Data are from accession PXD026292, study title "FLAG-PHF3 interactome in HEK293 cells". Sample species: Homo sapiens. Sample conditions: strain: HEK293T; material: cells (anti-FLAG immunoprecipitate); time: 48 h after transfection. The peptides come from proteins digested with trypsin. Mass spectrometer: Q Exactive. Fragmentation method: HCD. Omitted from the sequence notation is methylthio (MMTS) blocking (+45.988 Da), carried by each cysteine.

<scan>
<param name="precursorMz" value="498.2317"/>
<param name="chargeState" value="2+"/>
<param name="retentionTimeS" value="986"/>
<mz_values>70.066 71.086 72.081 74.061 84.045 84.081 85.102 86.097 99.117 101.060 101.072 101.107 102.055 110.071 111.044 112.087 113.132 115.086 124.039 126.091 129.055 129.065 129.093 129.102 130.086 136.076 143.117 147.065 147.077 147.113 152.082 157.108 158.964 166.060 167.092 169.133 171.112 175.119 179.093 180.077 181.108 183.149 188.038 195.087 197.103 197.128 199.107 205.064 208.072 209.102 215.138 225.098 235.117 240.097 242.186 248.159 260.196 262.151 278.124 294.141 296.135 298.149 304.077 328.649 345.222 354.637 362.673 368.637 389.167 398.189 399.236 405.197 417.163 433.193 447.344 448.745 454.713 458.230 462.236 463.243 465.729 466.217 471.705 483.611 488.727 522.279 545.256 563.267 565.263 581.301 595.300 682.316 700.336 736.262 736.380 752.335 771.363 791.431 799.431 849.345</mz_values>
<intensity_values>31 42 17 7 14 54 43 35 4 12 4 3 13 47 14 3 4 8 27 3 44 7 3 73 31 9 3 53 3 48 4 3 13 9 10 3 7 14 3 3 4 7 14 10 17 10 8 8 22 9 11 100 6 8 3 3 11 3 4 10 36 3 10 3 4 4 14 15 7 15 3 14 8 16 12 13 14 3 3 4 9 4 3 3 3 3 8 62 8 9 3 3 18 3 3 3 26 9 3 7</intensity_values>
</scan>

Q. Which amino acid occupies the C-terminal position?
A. K, lysine.

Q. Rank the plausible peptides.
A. SHAHPGCLK (confidence 99%)

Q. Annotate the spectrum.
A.
147.113,y1 +K
260.196,y2 +L
466.217,y4 +GC
563.267,y5 +P
771.363,y7 +AH
454.713,y8^2 +H
225.098,b2 +SH
296.135,b3 +A
433.193,b4 +H
294.141,b6^2 +PG
736.262,b7 +C
368.637,b7^2
849.345,b8 +L
129.102,y1-H2O
130.086,y1-NH3
242.186,y2-H2O
278.124,b3-H2O
197.103,a2
405.197,a4
304.077,internal PGC
417.163,internal PGCL
70.066,imm(P)
84.081,imm(K-NH3)
86.097,imm(L/I)
101.107,imm(K)
110.071,imm(H)